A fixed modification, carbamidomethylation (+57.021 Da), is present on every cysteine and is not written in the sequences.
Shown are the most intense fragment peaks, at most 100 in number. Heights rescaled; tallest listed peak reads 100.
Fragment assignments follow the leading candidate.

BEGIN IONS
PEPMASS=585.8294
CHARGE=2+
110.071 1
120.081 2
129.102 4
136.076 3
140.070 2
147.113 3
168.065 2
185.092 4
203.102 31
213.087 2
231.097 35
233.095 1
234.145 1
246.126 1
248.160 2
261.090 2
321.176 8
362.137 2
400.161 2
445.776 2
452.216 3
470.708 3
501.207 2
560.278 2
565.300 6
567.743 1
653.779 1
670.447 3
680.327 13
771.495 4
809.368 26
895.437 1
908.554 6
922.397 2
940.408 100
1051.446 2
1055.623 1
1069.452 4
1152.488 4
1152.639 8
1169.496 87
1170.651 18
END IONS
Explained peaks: 147.113 (y1 +K) | 248.160 (y2 +T) | 670.447 (y6) | 771.495 (y7 +T) | 908.554 (y8 +H) | 1055.623 (y9 +F) | 400.161 (b3 +DFH) | 501.207 (b4 +T) | 129.102 (y1-H2O) | 445.776 (y8-H2O²⁺) | 1170.651 (prec) | 110.071 (immonium H) | 120.081 (immonium F)
Peptide: DFHTPIIVTK
Reliability: very likely
Not ruled out: none
Error: -0.2 ppm
Explained intensity: 12%
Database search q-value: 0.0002
Protein match: PDZ and LIM domain protein 2 (Pdlim2, Q8R1G6)
Organism: Mus musculus
Order not shown by the fragments: P5-V8

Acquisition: The sample was prepared from Mus musculus. Conditions of this sample: material: CD4+ effector T cells; extract: Strep-Tactin affinity purification of PD-1 complexes. Digestion of the proteins employed trypsin. Note that the instrument was Orbitrap Fusion Lumos. Where isotope peaks gave a fragment's charge, it was converted to its singly charged m/z.